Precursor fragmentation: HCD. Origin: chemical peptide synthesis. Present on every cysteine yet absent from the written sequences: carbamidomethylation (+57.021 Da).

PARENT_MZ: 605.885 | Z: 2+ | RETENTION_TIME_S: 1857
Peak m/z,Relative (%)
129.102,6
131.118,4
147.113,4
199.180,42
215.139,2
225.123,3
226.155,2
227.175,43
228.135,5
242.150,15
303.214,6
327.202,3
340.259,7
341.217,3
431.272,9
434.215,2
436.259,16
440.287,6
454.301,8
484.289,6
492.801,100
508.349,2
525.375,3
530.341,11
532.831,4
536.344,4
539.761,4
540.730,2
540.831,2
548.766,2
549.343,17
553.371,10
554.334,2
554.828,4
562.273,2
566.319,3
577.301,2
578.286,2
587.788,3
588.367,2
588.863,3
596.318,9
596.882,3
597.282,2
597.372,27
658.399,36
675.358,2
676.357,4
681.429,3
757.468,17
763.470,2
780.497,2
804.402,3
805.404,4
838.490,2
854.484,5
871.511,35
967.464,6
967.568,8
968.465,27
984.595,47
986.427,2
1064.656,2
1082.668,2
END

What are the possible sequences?
LILNVQVQRK
Probability: 99%

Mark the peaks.
mz,ion
147.113,y1 +K
303.214,y2 +R
431.272,y3 +Q
530.341,y4 +V
658.399,y5 +Q
757.468,y6 +V
871.511,y7 +N
436.259,y7(2+)
984.595,y8 +L
492.801,y8(2+)
549.343,y9(2+) +I
227.175,b2 +LI
340.259,b3 +L
454.301,b4 +N
553.371,b5 +V
681.429,b6 +Q
780.497,b7 +V
1064.656,b9 +QR
532.831,b9(2+)
129.102,y1-H2O
854.484,y7-NH3
967.568,y8-NH3
484.289,y8-NH3(2+)
540.831,y9-NH3(2+)
536.344,b5-NH3
763.470,b7-NH3
199.180,a2
525.375,a5
596.882,precursor-H2O(2+)
597.372,precursor-NH3(2+)
228.135,int. LN
327.202,int. LNV
341.217,int. ILN
440.287,int. ILNV

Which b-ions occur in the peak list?
b2, b3, b4, b5, b6, b7 and b9.

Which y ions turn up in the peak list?
y1, y2, y3, y4, y5, y6, y7, y8 and y9.

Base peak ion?
Ion: y8(2+). m/z: 492.801. Corresponds to the last 8 residues (LNVQVQRK), charge 2+.

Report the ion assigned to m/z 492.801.
The peak at m/z 492.801 is y8(2+): the last 8 residues (LNVQVQRK), charge 2+.